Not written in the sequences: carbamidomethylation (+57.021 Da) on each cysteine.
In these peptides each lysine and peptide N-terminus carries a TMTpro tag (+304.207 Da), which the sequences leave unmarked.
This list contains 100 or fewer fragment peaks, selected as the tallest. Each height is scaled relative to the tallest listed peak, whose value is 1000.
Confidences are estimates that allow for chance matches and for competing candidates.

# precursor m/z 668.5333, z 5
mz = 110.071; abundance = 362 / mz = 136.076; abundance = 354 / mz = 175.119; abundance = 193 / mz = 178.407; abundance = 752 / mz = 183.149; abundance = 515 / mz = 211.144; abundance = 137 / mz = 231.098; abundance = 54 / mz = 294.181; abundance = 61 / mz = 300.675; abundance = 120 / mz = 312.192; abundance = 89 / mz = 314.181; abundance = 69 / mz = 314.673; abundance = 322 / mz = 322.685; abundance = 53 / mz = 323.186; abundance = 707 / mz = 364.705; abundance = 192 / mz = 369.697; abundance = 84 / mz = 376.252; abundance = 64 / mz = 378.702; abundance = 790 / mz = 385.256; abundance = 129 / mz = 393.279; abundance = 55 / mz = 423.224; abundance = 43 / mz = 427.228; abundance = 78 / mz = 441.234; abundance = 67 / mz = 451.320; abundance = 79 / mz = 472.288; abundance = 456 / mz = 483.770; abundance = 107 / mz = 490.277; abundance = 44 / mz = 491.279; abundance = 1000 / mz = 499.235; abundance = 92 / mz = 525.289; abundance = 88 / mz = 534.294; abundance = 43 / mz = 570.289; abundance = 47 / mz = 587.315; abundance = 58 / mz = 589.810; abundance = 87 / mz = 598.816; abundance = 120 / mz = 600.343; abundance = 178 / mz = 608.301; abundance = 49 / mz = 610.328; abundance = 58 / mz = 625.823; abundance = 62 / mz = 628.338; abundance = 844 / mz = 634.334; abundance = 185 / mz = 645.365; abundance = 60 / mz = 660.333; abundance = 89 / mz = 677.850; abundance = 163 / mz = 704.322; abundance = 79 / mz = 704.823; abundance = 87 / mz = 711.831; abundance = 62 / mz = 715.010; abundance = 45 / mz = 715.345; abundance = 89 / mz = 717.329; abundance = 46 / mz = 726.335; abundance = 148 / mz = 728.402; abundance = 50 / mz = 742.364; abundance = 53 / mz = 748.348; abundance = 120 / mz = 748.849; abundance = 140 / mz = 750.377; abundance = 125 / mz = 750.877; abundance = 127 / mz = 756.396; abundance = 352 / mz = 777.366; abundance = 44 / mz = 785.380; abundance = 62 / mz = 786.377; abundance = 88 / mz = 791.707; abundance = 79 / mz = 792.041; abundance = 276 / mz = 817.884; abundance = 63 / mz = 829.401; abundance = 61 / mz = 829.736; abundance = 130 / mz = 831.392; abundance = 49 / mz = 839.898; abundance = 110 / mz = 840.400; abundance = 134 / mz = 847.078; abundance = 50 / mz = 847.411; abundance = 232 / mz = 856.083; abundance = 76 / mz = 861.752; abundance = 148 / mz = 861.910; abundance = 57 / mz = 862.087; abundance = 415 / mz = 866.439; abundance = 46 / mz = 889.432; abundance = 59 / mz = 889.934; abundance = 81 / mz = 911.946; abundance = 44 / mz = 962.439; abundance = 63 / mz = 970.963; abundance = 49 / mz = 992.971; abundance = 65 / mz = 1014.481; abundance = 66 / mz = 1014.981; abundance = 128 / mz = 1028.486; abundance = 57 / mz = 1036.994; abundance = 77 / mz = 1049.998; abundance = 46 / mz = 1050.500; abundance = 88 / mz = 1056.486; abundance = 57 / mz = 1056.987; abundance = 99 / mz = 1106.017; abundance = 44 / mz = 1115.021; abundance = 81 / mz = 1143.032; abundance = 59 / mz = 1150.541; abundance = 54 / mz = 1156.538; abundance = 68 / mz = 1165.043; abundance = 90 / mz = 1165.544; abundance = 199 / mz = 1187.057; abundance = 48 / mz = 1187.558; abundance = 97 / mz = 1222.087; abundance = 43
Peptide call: no reliable match
Neutral mass: 3337.630 Da

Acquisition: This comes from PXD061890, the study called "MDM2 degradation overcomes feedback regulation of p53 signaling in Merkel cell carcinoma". Material from Homo sapiens was analysed. Proteolysis: trypsin. Precursors were fragmented using HCD; instrument: Orbitrap Fusion Lumos.